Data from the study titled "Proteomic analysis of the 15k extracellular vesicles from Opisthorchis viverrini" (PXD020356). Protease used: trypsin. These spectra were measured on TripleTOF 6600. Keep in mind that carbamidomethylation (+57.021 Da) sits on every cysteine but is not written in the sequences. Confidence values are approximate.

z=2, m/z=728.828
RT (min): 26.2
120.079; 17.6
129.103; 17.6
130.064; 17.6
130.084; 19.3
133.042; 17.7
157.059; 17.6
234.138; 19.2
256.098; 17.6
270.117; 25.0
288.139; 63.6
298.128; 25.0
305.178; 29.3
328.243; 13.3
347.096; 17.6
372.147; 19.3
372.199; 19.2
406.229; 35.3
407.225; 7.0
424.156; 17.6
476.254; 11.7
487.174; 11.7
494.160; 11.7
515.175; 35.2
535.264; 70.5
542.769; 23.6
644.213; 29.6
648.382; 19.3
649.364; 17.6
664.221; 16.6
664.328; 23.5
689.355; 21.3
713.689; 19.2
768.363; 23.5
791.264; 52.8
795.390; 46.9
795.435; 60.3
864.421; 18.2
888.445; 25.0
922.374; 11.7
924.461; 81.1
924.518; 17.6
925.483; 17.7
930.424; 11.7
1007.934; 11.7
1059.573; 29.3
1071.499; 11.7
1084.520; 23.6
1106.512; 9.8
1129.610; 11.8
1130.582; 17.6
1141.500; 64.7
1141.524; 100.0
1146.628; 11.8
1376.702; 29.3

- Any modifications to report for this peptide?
  None to report.

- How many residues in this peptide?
  The peptide has 12 residues.

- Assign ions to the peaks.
  y3+ at 305.18, y4+ at 406.23, y5+ at 535.26, y7+ at 795.44, y8+ at 924.46, y9+ at 1084.52, y10+ at 1141.52, b7+ at 922.37, y1-H2O+ at 129.10, y1-NH3+ at 130.08, b4-H2O+ at 515.18, b5-H2O+ at 644.21, a2+ at 288.14, imm F at 120.08, imm C(cam) at 133.04

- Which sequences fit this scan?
    EWGCEFIETSAK: 0.99

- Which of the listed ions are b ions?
  b7.

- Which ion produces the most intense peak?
  At m/z 1141.524: y10+, corresponding to the last 10 residues (GCEFIETSAK), charge 1+.

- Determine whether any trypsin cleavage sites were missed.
  No.